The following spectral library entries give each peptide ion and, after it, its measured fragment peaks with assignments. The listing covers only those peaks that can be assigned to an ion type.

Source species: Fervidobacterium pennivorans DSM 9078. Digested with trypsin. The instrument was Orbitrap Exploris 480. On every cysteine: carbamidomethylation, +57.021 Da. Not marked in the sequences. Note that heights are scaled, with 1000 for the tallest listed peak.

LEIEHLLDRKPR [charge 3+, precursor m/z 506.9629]
175.119|110 [y1]  199.180|277 [int. LL-CO]  201.123|67 [int. LD-CO]  215.139|578 [a2]  227.175|240 [int. LL]  229.118|53 [int. LD]  243.134|380 [b2]  272.171|55 [y2]  278.689|73 [y4²⁺]  380.193|56 [int. IEH]
426.255|69 [y10³⁺]  449.288|91 [y7²⁺]  479.260|53 [int. HLLD]  517.815|459 [y8²⁺]  556.368|128 [y4]  573.331|87 [y9-H2O²⁺]  573.824|86 [y9-NH3²⁺]  582.335|413 [y9²⁺]  629.873|58 [y10-H2O²⁺]  630.370|110 [y10-NH3²⁺]
638.878|1000 [y10²⁺]  694.393|157 [y11-H2O²⁺]  703.398|653 [y11²⁺]
Certainty: secure

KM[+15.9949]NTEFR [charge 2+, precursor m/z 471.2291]
120.081|60 [imm. F]  158.093|127 [y1-NH3]  175.119|575 [y1]  212.140|166 [b2-CH4SO]  322.188|461 [y2]  439.229|584 [precursor-CH4SO²⁺]  451.230|71 [y3]  462.715|181 [precursor-NH3²⁺]  552.279|136 [y4]  556.270|59 [b5-CH4SO]
649.289|93 [y5-NH3]  666.320|831 [y5]  749.359|1000 [y6-CH4SO]  813.355|330 [y6]
Certainty: secure

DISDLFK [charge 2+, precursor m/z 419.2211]
120.081|82 [imm. F]  129.102|101 [y1-H2O]  130.086|55 [y1-NH3]  147.113|124 [y1]  201.123|1000 [a2]  203.066|30 [int. SD]  229.118|52 [b2]  233.164|16 [int. LF-CO]  261.159|10 [int. LF]  276.170|30 [y2-H2O]
288.155|21 [a3]  294.181|182 [y2]  316.150|176 [b3]  407.264|82 [y3]  463.217|15 [int. SDLF]  522.290|25 [y4]  609.323|358 [y5]
Certainty: secure

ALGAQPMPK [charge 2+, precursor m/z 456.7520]
129.066|75 [int. GA]  129.102|949 [y1-H2O]  130.086|355 [y1-NH3]  147.113|694 [y1]  157.133|1000 [a2]  171.112|53 [int. LG]  185.129|216 [b2]  226.155|95 [y2-H2O]  229.098|35 [int. PM]  242.148|106 [b3]
244.166|664 [y2]  257.125|100 [int. GAQ]  354.179|67 [int. GAQP]  472.260|311 [y4]  583.293|75 [y5-NH3]  671.348|50 [y6]  728.376|695 [y7]  841.452|32 [y8]
Certainty: secure